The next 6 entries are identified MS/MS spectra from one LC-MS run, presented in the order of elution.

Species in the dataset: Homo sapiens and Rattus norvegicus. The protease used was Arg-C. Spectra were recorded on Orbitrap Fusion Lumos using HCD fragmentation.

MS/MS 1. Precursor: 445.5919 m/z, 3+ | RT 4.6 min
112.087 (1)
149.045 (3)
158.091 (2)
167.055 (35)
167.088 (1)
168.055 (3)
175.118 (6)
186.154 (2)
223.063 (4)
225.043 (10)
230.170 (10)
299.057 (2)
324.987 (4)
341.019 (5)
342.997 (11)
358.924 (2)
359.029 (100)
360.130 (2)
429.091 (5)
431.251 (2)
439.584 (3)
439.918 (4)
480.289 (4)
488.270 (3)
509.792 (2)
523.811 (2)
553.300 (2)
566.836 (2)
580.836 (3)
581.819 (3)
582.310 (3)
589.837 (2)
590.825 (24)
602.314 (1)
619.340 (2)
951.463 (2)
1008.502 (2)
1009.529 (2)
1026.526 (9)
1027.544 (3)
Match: [TMT6plex]-SGGGNK[TMT6plex]SNR [90%]
Assignments:
imm R-NH3: 112.087
y1-NH3: 158.091
y1: 175.118
b3: 431.251
precursor-H2O 3+: 439.584
precursor-NH3 3+: 439.918
b6 2+: 480.289
b4: 488.270
y8 2+: 509.792
b7 2+: 523.811
b8 2+: 580.836
b5: 602.314

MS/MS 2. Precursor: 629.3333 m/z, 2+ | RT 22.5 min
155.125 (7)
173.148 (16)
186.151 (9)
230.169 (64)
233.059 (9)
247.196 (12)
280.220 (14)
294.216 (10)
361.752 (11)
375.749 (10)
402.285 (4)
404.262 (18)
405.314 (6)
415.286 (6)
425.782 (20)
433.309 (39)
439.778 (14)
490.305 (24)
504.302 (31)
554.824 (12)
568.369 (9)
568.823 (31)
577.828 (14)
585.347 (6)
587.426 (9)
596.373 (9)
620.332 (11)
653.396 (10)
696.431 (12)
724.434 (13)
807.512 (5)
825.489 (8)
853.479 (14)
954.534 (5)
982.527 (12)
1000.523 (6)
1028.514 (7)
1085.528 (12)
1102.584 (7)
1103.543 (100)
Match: [+229.1629]-K[+229.1629]YGAEEC [90%]
Assignments:
tag ion: 230.169
y2-H2O: 233.059
b4 2+: 439.778
b5 2+: 504.302
b6 2+: 568.823
b1: 587.426
precursor-H2O 2+: 620.332
b3: 807.512

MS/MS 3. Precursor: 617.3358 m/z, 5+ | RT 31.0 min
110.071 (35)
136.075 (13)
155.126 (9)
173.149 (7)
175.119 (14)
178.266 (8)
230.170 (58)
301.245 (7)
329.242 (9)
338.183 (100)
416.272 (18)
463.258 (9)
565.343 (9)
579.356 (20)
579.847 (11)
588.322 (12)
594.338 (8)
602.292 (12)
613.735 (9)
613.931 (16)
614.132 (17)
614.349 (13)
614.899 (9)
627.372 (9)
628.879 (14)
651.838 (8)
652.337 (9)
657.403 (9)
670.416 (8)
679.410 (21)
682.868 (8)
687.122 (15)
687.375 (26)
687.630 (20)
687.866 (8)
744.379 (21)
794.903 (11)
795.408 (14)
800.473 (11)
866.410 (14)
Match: [TMT6plex]-VSPTGEK[TMT6plex]VTHTGQVYDDK[TMT6plex]DYR [99%]
Assignments:
imm H: 110.071
imm Y: 136.075
y1: 175.119
tag ion: 230.170
a1: 301.245
b1: 329.242
y2: 338.183
b2: 416.272
y5 2+: 463.258
b7 2+: 579.356
DDK[TMT6plex] internal: 588.322
b13 3+: 594.338
y7 2+: 602.292
precursor-H2O 5+: 613.735
precursor-NH3 5+: 613.931
precursor-NH3 5+ iso1: 614.132
b14 3+: 627.372
b8 2+: 628.879
y8 2+: 651.838
y8 2+ iso1: 652.337
b9-H2O 2+: 670.416
b9 2+: 679.410
y10 2+: 744.379
y11 2+: 794.903
y11 2+ iso1: 795.408

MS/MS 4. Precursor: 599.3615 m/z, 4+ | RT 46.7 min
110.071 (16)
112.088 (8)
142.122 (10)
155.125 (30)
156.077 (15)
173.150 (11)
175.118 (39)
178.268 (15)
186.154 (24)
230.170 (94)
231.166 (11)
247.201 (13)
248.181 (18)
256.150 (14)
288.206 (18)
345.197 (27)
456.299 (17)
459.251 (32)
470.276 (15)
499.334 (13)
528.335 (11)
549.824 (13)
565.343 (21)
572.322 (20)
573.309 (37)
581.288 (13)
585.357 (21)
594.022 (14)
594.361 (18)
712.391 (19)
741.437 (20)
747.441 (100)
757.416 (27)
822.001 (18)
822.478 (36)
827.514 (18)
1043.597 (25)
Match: [TMT6plex]-DLDRIAGQVAAANK[TMT6plex]K[TMT6plex]H [90%]
Assignments:
imm H: 110.071
imm R-NH3: 112.088
y1: 156.077
tag ion: 230.170
b1: 345.197
y5 2+: 528.335
b3: 573.309
b4-NH3: 712.391
y10 2+: 741.437

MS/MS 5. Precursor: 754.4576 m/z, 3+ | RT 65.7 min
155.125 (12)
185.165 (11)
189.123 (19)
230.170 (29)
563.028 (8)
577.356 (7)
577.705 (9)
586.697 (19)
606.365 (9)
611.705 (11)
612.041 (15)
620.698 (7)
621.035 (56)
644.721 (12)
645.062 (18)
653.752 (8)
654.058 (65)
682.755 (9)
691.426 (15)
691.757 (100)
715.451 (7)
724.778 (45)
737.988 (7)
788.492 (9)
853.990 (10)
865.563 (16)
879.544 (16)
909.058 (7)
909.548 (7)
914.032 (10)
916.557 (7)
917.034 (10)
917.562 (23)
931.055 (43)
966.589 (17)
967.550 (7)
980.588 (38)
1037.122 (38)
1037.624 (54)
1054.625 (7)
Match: [+229.1629]-AEEK[+229.1629]IK[+229.1629]SVGGACVLVA [90%]
Assignments:
y2: 189.123
tag ion: 230.170
b11 2+: 879.544
b4: 916.557
b12 2+: 931.055
b13 2+: 980.588
b14 2+: 1037.122
b14 2+ iso1: 1037.624

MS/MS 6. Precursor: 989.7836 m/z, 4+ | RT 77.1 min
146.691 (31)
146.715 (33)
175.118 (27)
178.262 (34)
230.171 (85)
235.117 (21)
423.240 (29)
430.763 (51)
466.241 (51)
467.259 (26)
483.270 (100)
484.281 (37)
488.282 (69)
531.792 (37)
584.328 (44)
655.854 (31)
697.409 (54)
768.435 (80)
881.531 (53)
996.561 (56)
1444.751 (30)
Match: [TMT6plex]-K[TMT6plex]GTDDSM[Oxidation]TLQSQK[TMT6plex]FQIGDYLDIAITPPNR [90%]
Assignments:
y1: 175.118
tag ion: 230.171
b4 2+: 430.763
y4-NH3: 466.241
y4: 483.270
b5 2+: 488.282
b6 2+: 531.792
y5: 584.328
y6: 697.409
y7: 768.435
y8: 881.531
y9: 996.561
y13: 1444.751